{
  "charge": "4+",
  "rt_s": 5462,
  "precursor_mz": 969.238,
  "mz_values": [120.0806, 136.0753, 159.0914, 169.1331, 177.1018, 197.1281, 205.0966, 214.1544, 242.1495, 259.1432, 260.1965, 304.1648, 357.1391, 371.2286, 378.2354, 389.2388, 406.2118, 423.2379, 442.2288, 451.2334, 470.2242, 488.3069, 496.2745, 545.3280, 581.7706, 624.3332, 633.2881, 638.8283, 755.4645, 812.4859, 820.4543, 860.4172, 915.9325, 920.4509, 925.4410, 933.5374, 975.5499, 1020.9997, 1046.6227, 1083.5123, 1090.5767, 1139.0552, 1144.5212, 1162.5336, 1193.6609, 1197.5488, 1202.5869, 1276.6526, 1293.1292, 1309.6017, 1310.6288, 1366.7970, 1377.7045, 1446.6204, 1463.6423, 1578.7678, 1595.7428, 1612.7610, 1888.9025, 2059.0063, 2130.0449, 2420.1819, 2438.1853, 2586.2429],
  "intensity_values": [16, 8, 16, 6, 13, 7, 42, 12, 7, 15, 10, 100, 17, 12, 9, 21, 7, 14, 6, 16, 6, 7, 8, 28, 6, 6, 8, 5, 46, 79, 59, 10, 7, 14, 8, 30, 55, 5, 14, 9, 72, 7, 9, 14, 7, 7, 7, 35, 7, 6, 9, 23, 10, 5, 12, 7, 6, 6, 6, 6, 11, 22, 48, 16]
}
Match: QLPVPMMNIVNGGSHSDAPIAFQEFM[+15.9949]ILPVGATTFK [90%]
PTMs: oxidation on M26
Formula: C175H273N43O50S3
Theoretical neutral mass: 3872.9304 Da
Share of listed intensity explained: 21%
Backbone bonds with an ion: 10 of 35
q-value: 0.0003
Neutral mass: 3872.923 Da
Assigned peaks: 496.2745 y4+; 624.3332 y6+; 820.4543 y8+; 933.5374 y9+; 1046.6227 y10+; 1193.6609 y11+; 242.1495 b2+; 2059.0063 b20+; 2130.0449 b21+; 1139.0552 b22++; 1310.6288 y25-NH3++; 1276.6526 b12-H2O+; 915.9325 b18-H2O++; 1020.9997 b20-H2O++; 214.1544 a2+; 120.0806 imm. F

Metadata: Organism of origin: Staphylococcus aureus. Conditions of this sample: extract: insoluble protein fraction, trypsin digest. Proteolysis: trypsin. The instrument used was Q Exactive.